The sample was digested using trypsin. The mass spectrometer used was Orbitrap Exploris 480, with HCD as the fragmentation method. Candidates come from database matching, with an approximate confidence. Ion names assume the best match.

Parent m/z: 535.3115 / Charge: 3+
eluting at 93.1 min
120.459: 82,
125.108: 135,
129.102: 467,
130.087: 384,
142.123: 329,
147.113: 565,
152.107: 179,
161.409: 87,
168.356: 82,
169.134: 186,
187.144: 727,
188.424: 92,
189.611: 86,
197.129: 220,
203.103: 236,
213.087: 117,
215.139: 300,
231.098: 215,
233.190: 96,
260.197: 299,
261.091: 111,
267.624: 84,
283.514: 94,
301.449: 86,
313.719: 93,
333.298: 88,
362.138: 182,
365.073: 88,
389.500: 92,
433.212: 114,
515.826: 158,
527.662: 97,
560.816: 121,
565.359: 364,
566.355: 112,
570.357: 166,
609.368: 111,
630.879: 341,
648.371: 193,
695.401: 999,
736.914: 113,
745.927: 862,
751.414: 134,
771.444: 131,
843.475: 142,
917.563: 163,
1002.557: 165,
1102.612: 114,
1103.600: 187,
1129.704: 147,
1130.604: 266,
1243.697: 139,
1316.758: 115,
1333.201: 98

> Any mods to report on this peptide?
Modifications to report: none.

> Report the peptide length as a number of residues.
Number of residues: 13.

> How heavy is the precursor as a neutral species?
Neutral mass: 1602.913 Da; formula: (m/z − 1.00728) × 3.

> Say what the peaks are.
mz,ion
129.102,y1-H2O
130.087,y1-NH3
147.113,y1
187.144,a2
197.129,b2-H2O
203.103,int(TE-CO)
213.087,int(TE-H2O)
215.139,b2
231.098,int(TE)
260.197,y2
261.091,int(EM)
362.138,int(TEM)
515.826,y8++
565.359,y9++
630.879,y10++
648.371,y5
695.401,y11++
736.914,y12-H2O++
745.927,y12++
843.475,b7
917.563,y7
1129.704,y9

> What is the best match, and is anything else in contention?
LTEMVLRLPYQIK, 99%

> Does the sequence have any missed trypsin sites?
1, namely after R7.

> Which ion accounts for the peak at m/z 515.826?
The peak at m/z 515.826 is assigned to y8++, which represents the last 8 residues (LRLPYQIK), charge 2+.

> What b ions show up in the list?
b2 and b7.